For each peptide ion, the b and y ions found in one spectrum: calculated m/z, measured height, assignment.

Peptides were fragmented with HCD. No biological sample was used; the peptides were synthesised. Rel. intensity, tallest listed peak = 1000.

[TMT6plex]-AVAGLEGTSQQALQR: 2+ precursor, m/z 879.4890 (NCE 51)
- [175.12,340] (y1)
- [301.21,1000] (b1)
- [303.18,60] (y2)
- [400.28,430] (b2)
- [416.26,30] (y3)
- [471.31,270] (b3)
- [487.30,40] (y4)
- [528.33,530] (b4)
- [615.36,10] (y5)
- [641.42,210] (b5)
- [770.46,120] (b6)
- [827.48,60] (b7)
- [928.53,20] (b8)
- [988.52,10] (y9)

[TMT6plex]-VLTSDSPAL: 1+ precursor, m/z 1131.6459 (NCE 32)
- [300.19,140] (y3)
- [329.24,430] (b1)
- [387.22,30] (y4)
- [442.32,360] (b2)
- [543.37,280] (b3)
- [630.40,110] (b4)
- [745.43,1000] (b5)
- [803.41,20] (y8)
- [832.46,490] (b6)
- [929.51,40] (b7)
- [1000.55,110] (b8)

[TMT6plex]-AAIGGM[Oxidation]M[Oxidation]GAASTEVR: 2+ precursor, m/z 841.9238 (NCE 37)
- [175.12,450] (y1)
- [274.19,740] (y2)
- [301.21,650] (b1)
- [372.24,1000] (b2)
- [403.23,120] (y3)
- [485.33,610] (b3)
- [504.28,110] (y4)
- [542.35,180] (b4)
- [591.31,90] (y5)
- [599.37,160] (b5)
- [662.35,70] (y6)
- [733.38,80] (y7)
- [746.41,60] (b6)
- [790.41,230] (y8)
- [937.44,20] (y9)
- [1198.52,20] (y12)

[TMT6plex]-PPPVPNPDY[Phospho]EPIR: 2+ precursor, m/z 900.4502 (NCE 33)
- [175.12,380] (y1)
- [327.22,170] (b1)
- [385.26,420] (y3)
- [424.28,70] (b2)
- [514.30,50] (y4)
- [620.40,1000] (b4)
- [737.34,150] (y12 2+)
- [757.33,700] (y5)
- [831.49,270] (b6)
- [969.41,250] (y7)
- [1043.57,420] (b8)
- [1083.45,40] (y8)
- [1180.50,800] (y9)
- [1279.57,80] (y10)
- [1286.60,40] (b9)
- [1376.62,350] (y11)
- [1415.64,190] (b10)
- [1473.68,560] (y12)
- [1625.78,150] (b12)

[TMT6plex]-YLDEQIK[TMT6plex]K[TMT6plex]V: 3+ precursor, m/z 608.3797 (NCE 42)
- [393.23,720] (b1)
- [416.80,90] (y3 2+)
- [473.35,110] (y4 2+)
- [475.34,380] (y2)
- [506.32,310] (b2)
- [537.38,150] (y5 2+)
- [601.90,550] (y6 2+)
- [621.34,1000] (b3)
- [659.41,180] (y7 2+)
- [674.90,140] (b7 2+)
- [715.95,240] (y8 2+)
- [750.39,310] (b4)
- [832.60,140] (y3)
- [878.45,410] (b5)
- [945.69,60] (y4)
- [991.53,200] (b6)
- [1202.79,50] (y6)

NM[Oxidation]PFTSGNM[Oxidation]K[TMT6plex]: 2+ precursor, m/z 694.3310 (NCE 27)
- [262.09,410] (b2)
- [376.28,40] (y1)
- [441.73,30] (y6 2+)
- [506.21,40] (b4)
- [515.27,10] (y7 2+)
- [523.31,20] (y2)
- [563.79,1000] (y8 2+)
- [607.25,20] (b5)
- [637.31,60] (y9 2+)
- [781.41,170] (y5)
- [882.46,140] (y6)
- [1029.52,30] (y7)
- [1126.58,360] (y8)